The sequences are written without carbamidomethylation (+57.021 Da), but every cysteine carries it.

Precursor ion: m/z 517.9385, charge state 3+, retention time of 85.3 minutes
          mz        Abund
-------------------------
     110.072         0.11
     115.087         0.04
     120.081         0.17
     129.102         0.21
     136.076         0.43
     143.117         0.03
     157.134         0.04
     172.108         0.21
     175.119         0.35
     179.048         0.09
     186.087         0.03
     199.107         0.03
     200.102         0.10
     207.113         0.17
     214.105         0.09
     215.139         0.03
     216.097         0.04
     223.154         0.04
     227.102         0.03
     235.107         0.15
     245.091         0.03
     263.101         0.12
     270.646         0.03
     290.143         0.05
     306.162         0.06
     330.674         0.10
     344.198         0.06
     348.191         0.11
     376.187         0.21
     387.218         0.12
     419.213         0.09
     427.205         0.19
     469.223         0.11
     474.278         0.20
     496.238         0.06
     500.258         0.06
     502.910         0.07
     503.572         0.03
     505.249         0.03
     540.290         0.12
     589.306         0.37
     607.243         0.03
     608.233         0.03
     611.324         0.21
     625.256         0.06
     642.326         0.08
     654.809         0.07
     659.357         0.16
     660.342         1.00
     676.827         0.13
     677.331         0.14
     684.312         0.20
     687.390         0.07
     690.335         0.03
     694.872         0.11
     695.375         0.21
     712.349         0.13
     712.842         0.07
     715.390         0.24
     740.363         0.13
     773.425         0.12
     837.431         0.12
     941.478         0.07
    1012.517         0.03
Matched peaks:
y_1 +R 175.119
y_2 +D 290.143
y_3 +H 427.205
y_3^2 214.105
y_4 +L 540.290
y_4^2 270.646
y_5 +A 611.324
y_5^2 306.162
y_6 +E 740.363
y_7 +P 837.431
y_7^2 419.213
y_11^2 659.357
y_12^2 +A 694.872
b_2 +YA 235.107
b_4 +NR 505.249
b_6 +PL 715.390
b_8 +PE 941.478
b_9 +A 1012.517
a_2 207.113
a_6 687.390
imm. H 110.072
imm. Y 136.076
First choice: YANRPLPEALHDR (0.99)
Monoisotopic mass: 1550.7954 Da

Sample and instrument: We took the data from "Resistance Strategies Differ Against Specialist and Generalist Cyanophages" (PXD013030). The study examines how naturally resistant marine Synechococcus cyanobacteria resist infection by specialist and generalist cyanophages, and whether resistance acts outside the cell (blocking entry) or inside it (arrest during infection). Proteomics was run on cyanobacterial cultures infected with cyanophages, plus an uninfected culture. Recorded for this sample: organism: Synechococcus; treatment: cyanophage infection. The enzyme used for digestion was trypsin. The instrument was Q Exactive, and the fragmentation method was HCD.